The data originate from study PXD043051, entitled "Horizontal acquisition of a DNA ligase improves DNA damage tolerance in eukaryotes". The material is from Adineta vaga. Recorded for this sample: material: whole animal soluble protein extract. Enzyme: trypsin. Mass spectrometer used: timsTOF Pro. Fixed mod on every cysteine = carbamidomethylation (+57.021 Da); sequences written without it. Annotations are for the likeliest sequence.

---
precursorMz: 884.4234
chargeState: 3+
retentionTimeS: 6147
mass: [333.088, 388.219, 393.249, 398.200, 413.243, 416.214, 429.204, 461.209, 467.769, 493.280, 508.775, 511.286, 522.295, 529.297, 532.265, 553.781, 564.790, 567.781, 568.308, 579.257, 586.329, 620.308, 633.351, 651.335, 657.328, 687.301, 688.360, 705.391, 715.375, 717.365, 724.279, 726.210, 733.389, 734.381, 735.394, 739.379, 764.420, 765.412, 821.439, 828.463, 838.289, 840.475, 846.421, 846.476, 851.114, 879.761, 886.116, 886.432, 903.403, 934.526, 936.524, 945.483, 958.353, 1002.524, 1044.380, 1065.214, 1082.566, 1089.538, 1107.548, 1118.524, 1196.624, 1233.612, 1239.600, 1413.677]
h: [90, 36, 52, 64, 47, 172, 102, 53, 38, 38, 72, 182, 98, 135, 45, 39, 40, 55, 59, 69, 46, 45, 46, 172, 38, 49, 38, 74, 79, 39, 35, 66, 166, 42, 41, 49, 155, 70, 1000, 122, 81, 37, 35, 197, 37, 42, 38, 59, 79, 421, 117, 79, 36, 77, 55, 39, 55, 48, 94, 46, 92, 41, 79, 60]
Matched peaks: 821.44 [y7]; 934.53 [y8]; 846.48 [b9]; 511.29 [b6-H2O]; 651.34 [y5]; 416.21 [b5]; 733.39 [b8]; 764.42 [y6]; 529.30 [b6]; 828.46 [b9-H2O]; 522.30 [y4]; 1107.55 [b11]; 1196.62 [y10]; 333.09 [GCD internal]; 715.38 [b8-H2O]; 903.40 [y15++]; 705.39 [a8]; 398.20 [b5-H2O]; 1413.68 [y12]; 568.31 [b7-H2O]; 393.25 [y3]; 1089.54 [b11-H2O]; 413.24 [LGLE internal]; 1118.52 [y19++]; 586.33 [b7]; 467.77 [y8++]; 388.22 [a5]
Candidate: TGSGLLGFICTMGCDFLGLEEFVK, probability 0.99
PTMs: only the fixed ones | Precursor mass error: +0.1 ppm | Measured neutral mass: 2650.248 Da | Order not fixed by the main ion series: T1-L5, C10-T11, G13-C14, D15-F16, F22-K24